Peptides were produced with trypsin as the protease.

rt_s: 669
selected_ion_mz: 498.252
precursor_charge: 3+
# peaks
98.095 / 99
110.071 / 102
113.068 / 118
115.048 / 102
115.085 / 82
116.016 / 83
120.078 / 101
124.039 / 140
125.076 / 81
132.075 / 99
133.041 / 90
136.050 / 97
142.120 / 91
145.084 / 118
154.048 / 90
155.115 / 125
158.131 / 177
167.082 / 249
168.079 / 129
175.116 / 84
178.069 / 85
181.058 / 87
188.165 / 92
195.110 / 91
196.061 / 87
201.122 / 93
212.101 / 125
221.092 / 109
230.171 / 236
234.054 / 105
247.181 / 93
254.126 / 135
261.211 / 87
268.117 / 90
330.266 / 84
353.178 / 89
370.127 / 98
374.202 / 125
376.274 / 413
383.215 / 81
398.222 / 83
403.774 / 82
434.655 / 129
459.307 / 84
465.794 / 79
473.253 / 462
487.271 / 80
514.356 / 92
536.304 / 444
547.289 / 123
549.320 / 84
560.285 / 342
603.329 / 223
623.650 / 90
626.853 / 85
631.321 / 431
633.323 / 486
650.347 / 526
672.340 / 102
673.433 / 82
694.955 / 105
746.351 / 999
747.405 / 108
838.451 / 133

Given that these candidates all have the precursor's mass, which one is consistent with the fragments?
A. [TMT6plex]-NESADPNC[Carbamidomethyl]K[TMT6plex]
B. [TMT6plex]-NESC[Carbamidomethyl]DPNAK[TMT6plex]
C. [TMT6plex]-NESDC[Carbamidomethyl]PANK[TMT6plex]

It is A, [TMT6plex]-NESADPNC[Carbamidomethyl]K[TMT6plex].

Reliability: firm, 99%
Fragment assignments:
b5	746.35
y3	650.35
y3-NH3	633.32
b2	473.25
y2	536.30
b4	631.32
y1	376.27
b3	560.29
tag ion	230.17
a4	603.33
int(PN)	212.10
y4²⁺	374.20
y4	747.41
imm(C(cam))	133.04